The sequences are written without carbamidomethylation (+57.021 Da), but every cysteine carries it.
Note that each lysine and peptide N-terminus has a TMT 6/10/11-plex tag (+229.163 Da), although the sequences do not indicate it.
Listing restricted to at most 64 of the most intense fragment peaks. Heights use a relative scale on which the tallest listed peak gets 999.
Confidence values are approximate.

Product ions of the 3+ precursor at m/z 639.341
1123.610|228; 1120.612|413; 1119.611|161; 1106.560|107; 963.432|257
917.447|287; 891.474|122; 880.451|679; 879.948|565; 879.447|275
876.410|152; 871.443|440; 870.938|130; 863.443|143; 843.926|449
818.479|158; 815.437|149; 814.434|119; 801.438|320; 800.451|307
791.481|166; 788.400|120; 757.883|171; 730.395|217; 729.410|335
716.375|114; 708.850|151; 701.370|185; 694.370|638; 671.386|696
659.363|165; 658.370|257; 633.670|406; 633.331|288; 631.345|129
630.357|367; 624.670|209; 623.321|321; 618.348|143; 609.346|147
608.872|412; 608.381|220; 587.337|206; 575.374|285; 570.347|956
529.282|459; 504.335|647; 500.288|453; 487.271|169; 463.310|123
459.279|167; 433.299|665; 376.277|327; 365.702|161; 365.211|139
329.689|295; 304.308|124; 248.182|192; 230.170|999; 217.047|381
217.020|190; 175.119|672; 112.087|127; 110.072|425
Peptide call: PSDTASEATRPATLNR 0.99
Molecular formula: C76[13C]4H135N24[15N]O29
Theoretical neutral mass: 1914.9962 Da
Matched intensity: 33%
Cleavages seen: 8 of 15
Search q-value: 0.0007
Observed mass: 1915.001 Da
Residues whose order the peaks leave open: P1-D3, T4-A5, A8-R10, P11-T13
Annotation: immonium R-NH3 = 112.087; y1 = 175.119; whole tag = 230.170; y9++ = 500.288; b3 = 529.282; b10++ = 623.321; p-H2O+++ = 633.331; p-NH3+++ = 633.670; y6 = 671.386; y13++ = 694.370; b5 = 701.370; b13++ = 757.883; b6 = 788.400; b14++ = 814.434; b15++ = 871.443; b7 = 917.447

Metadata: Sampled organism(s): Rattus norvegicus. Sample details: material: adenohypophysis; multiplexed conditions: negative control and GnRH (gonadorelin) treated. Digest: trypsin. Spectra from Q Exactive HF, fragmentation method HCD.